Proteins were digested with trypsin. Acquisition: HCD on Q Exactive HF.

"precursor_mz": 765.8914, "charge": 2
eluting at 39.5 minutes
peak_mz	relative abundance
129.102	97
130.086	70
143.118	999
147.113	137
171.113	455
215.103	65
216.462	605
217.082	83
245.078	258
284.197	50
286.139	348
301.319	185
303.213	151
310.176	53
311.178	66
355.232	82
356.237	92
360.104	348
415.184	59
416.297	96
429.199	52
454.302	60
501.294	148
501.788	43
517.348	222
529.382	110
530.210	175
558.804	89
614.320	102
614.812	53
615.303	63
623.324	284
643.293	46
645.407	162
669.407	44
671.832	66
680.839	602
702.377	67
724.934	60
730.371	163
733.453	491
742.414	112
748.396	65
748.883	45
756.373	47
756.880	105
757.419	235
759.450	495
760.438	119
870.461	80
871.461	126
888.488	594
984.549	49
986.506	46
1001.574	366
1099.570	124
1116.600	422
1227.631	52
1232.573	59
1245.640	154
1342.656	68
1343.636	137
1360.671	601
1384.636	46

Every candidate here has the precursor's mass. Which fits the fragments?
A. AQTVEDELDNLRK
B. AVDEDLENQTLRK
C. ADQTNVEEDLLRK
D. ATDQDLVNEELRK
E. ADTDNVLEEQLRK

B fits best. The counts of b and y ions that match are 4 for A, 21 for B, 7 for C, 4 for D and 4 for E.

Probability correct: 99%
Annotated peaks:
129.102 y1-H2O
130.086 y1-NH3
143.118 a2
147.113 y1
171.113 b2
215.103 internal VD
217.082 internal DE-CO
245.078 internal DE
286.139 b3
303.213 y2
360.104 internal DED
415.184 b4
416.297 y3
501.294 y8++
517.348 y4
530.210 b5
558.804 y9++
614.320 y10-H2O++
614.812 y10-NH3++
623.324 y10++
643.293 b6
645.407 y5
671.832 y11-H2O++
680.839 y11++
730.371 y12++
742.414 y6-NH3
756.880 prec-H2O++
759.450 y6
871.461 y7-NH3
888.488 y7
984.549 y8-NH3
1001.574 y8
1099.570 y9-NH3
1116.600 y9
1227.631 y10-H2O
1245.640 y10
1342.656 y11-H2O
1343.636 y11-NH3
1360.671 y11